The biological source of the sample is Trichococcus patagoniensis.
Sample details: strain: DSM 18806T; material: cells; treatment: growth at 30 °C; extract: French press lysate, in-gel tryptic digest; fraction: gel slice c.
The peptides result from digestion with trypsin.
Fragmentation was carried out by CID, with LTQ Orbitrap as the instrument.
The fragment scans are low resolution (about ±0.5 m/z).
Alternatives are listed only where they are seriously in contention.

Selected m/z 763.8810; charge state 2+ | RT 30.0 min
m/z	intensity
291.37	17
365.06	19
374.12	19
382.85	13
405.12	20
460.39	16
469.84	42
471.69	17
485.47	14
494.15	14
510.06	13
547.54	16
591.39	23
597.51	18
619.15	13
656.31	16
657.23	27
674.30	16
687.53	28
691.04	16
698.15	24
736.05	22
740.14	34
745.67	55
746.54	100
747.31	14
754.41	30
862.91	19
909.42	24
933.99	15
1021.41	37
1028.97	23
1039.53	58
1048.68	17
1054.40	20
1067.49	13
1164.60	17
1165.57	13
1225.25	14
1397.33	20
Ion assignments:
- y9, 1039.53
- y6, 740.14
- p-H2O²⁺, 754.41
- b7-H2O, 698.15
- y3, 365.06
- y11, 1225.25
Potential peptides:
1. TLSSVDLAM[+15.9949]IDM[+15.9949]AK, probability 0.90
Mods: oxidation on M9 and oxidation on M12
Molecular formula: C63H111N15O24S2
Share of listed intensity explained: 19%
Cleavages seen: 4 of 13
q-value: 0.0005
From protein: LysR family transcriptional regulator (C8U37_12821, A0A2T5I9I6)
Residues: 286-299